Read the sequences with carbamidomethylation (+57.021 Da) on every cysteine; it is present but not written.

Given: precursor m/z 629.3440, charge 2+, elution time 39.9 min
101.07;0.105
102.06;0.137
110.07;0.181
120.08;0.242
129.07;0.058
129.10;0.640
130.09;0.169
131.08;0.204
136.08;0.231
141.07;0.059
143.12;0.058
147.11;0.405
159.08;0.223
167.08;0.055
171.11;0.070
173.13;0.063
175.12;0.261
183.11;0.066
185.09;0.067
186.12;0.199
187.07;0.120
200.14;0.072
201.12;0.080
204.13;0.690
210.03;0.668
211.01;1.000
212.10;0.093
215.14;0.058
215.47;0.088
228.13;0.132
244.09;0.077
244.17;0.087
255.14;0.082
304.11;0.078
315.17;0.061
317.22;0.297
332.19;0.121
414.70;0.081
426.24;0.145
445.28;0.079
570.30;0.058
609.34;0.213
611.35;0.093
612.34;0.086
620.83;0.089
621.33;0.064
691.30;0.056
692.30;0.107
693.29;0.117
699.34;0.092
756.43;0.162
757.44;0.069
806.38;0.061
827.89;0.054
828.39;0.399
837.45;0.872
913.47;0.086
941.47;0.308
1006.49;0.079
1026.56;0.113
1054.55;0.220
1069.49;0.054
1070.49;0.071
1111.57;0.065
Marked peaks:
147.11,y1
204.13,y2
317.22,y3
570.30,b5
699.34,b6
828.39,b7
414.70,b7(2+)
941.47,b8
1054.55,b9
1111.57,b10
129.10,y1-H2O
130.09,y1-NH3
186.12,y2-H2O
913.47,a8
1026.56,a9
620.83,precursor-NH3(2+)
101.07,imm. Q
102.06,imm. E
Match: RQEGVEEILGK - 99%
Modified residues: none
Molecular formula: C53H92N16O19
Monoisotopic mass: 1256.6725 Da
Precursor error: +0.8 ppm
Bonds covered: 6 of 10
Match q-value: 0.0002
Organism: Ectocarpus siliculosus
Observed mass: 1256.673 Da
Order taken from the database: R1-V5

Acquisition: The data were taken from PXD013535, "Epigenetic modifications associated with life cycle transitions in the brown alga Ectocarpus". The sample was sourced from Ectocarpus siliculosus. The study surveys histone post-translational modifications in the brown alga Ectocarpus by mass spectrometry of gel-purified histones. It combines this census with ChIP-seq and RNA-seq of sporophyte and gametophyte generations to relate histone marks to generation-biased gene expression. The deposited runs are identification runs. Experimental condition: strain: Ec32; material: histones from isolated nuclei; extract: acid-extracted histones, SDS-PAGE gel band, protease digest. Proteins were cut into peptides with trypsin. How were the spectra acquired? On Q Exactive HF-X, using HCD.